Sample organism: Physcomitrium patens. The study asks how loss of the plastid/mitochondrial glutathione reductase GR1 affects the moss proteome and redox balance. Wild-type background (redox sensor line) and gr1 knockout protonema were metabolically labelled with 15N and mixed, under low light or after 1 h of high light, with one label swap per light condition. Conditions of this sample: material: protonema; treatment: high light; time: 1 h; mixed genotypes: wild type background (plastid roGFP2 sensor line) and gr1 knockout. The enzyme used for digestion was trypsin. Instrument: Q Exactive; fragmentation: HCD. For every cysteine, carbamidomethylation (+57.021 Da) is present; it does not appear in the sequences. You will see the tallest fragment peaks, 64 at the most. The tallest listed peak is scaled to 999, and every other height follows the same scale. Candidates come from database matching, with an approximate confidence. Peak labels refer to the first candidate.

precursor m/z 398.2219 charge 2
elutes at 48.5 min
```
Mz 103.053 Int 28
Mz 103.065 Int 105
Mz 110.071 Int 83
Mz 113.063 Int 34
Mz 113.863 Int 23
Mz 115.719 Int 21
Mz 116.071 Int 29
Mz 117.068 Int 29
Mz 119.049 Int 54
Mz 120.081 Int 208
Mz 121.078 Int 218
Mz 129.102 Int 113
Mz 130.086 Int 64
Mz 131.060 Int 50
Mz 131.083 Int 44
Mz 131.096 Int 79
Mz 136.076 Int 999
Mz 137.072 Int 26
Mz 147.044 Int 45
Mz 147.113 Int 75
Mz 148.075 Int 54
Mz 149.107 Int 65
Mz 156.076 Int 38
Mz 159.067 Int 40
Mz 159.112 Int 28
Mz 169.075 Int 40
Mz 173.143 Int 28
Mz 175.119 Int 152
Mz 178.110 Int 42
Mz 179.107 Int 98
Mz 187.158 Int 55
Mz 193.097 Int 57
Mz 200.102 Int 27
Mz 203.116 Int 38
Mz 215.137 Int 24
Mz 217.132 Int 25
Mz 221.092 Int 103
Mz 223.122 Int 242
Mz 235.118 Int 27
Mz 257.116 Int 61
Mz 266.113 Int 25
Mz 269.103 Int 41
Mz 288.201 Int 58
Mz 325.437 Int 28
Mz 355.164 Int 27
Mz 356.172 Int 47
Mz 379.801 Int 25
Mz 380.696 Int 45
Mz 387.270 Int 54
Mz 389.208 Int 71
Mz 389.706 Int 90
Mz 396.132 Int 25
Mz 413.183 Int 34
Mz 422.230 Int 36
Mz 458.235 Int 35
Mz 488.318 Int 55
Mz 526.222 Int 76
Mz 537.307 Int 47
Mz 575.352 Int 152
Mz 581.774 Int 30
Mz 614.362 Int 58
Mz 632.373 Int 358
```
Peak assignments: 136.076 immonium Y, 175.119 y1, 193.097 a2, 221.092 b2, 288.201 y2, 387.270 y3, 389.706 parent-NH3++, 488.318 y4, 575.352 y5, 614.362 y6-H2O, 632.373 y6
Best hit: YGSTVIR [99%]
PTMs: none
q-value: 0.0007
Species: Physcomitrium patens
Neutral mass: 794.429 Da
Residues whose order the peaks leave open: none